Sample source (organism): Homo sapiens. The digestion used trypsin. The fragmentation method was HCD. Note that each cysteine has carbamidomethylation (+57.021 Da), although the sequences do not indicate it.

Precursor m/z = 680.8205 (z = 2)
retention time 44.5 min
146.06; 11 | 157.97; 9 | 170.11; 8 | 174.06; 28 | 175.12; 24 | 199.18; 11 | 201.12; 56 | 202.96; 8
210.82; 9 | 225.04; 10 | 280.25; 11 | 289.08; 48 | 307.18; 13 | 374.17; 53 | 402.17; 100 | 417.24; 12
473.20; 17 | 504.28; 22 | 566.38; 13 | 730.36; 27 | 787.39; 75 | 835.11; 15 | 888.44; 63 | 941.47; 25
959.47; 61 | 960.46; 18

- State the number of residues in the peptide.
  Length: 12 residues.

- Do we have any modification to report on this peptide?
  Yes. On the peptide: acetylation on the N-terminus.

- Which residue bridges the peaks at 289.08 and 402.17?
  A residue mass of 113.08, that of leucine or isoleucine (L/I), matches the observed gap of 113.09.

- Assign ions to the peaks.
  175.12: y1 +R
417.24: y3 +LE
504.28: y4 +S
730.36: y6 +PE
787.39: y7 +G
888.44: y8 +T
959.47: y9 +A
174.06: b1 +[+42.0106]-M
289.08: b2 +D
402.17: b3 +I
473.20: b4 +A
941.47: y9-H2O
146.06: a1
374.17: a3
201.12: int(SL)

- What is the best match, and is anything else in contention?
  [+42.0106]-MDIATGPESLER - 99%

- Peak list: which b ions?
  b1, b2, b3 and b4.

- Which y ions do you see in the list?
  y1, y3, y4, y6, y7, y8 and y9.

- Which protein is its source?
  LIM homeobox transcription factor 1-beta (LMX1B, O60663), residues 1 to 12.